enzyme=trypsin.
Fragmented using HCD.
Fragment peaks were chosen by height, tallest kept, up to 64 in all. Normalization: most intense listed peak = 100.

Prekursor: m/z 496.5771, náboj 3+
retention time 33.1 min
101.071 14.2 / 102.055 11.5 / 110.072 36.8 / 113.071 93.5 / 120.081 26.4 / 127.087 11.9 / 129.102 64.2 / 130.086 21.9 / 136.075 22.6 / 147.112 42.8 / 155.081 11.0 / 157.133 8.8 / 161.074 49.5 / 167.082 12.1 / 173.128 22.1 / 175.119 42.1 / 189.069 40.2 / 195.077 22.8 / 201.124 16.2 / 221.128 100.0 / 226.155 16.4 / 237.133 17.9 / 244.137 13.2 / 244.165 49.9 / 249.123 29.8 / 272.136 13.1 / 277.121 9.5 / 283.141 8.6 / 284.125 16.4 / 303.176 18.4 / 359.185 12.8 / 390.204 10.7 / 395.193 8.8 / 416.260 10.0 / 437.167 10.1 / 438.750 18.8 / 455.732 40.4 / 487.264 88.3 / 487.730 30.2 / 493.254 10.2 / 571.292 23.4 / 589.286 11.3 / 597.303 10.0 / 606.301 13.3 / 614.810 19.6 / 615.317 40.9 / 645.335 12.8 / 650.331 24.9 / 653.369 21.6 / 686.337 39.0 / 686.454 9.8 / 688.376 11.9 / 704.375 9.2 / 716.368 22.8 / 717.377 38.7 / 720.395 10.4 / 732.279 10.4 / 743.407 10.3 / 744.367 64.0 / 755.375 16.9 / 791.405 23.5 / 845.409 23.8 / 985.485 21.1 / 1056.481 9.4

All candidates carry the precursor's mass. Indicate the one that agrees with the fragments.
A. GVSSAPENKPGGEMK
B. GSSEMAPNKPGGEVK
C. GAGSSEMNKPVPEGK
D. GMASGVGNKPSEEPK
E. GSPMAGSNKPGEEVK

GMASGVGNKPSEEPK (D). Number of matched b and y ions: 1 for A, 2 for B, 1 for C, 10 for D and 1 for E.

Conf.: 0.99
Ions assigned: y1 147.112, y2 244.165, y5 589.286, y6 686.337, y9 985.485, y9^2 493.254, y11^2 571.292, y12^2 614.810, y13^2 650.331, b2 189.069, y1-18 129.102, y1-17 130.086, y2-18 226.155, y8-18^2 455.732, y12-17^2 606.301, a2 161.074, E immonium 102.055